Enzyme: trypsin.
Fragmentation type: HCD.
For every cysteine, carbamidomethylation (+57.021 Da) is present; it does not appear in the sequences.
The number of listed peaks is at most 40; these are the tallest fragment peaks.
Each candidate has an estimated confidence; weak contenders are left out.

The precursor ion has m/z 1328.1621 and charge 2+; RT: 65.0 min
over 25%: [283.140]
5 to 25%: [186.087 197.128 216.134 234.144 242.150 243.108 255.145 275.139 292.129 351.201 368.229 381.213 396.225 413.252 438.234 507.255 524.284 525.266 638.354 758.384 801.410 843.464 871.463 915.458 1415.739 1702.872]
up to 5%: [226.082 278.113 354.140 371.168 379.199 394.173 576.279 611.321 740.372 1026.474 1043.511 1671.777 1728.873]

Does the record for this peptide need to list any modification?
No, none.

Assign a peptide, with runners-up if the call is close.
PGQLQSFLLSGNQNQQNYLSGFSK [99%]

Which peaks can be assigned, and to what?
ion	m/z
int(GQ)	186.09
y_2-H2O	216.13
y_2	234.14
int(QL)	242.15
int(NQ)	243.11
a_3	255.15
int(NY)	278.11
b_3	283.14
int(SGF)	292.13
a_4	368.23
int(QNQ)	371.17
b_4-NH3	379.20
y_3	381.21
b_4	396.23
y_4	438.23
b_5-NH3	507.26
b_5	524.28
y_5	525.27
b_6	611.32
y_6	638.35
b_7-H2O	740.37
b_7	758.38
y_7	801.41
b_8	871.46
y_8	915.46
y_9-NH3	1026.47
y_9	1043.51
y_15	1671.78

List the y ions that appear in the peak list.
y2, y3, y4, y5, y6, y7, y8, y9 and y15.

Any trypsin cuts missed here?
Missed sites: 0.